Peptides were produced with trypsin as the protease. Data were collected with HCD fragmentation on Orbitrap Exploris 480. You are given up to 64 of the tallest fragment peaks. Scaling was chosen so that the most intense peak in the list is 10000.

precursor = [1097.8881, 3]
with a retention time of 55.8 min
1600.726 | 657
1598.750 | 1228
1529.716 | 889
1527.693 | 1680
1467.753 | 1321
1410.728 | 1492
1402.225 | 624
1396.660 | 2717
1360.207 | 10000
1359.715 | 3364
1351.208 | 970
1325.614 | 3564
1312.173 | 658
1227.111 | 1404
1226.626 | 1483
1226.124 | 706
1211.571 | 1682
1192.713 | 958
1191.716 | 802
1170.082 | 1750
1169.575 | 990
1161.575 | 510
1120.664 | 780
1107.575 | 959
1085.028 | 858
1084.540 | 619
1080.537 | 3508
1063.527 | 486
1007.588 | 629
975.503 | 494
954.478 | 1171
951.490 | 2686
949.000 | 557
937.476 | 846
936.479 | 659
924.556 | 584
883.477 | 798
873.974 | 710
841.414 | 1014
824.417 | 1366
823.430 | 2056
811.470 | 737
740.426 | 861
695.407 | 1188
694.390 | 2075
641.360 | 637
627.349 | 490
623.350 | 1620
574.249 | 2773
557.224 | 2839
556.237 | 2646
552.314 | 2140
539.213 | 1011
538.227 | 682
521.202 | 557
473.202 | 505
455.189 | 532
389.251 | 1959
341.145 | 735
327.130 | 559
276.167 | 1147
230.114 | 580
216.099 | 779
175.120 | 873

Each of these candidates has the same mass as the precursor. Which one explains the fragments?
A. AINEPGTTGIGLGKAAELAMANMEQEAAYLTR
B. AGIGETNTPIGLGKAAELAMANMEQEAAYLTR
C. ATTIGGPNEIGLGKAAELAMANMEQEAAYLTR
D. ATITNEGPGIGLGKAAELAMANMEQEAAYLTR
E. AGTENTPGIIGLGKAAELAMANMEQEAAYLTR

Option E. In terms of matched b and y ions, the counts are 19 for A, 19 for B, 19 for C, 19 for D and 23 for E.

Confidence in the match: 0.99
Fragment ions: 175.120 [y1]; 216.099 [internal NT]; 230.114 [b3]; 276.167 [y2]; 341.145 [b4-H2O]; 389.251 [y3]; 455.189 [b5-H2O]; 473.202 [b5]; 552.314 [y4]; 556.237 [b6-H2O]; 557.224 [b6-NH3]; 574.249 [b6]; 623.350 [y5]; 694.390 [y6]; 823.430 [y7]; 841.414 [b9]; 873.974 [b19-H2O++]; 936.479 [b10-H2O]; 937.476 [b10-NH3]; 951.490 [y8]; 954.478 [b10]; 975.503 [b21-NH3++]; 1080.537 [y9]; 1084.540 [y20++]; 1107.575 [b12-NH3]; 1169.575 [y22++]; 1170.082 [y22++ iso1]; 1211.571 [y10]; 1226.124 [y23++]; 1226.626 [y23++ iso1]; 1325.614 [y11]; 1351.208 [y26-NH3++]; 1359.715 [y26++]; 1360.207 [y26++ iso1]; 1396.660 [y12]; 1527.693 [y13]; 1598.750 [y14]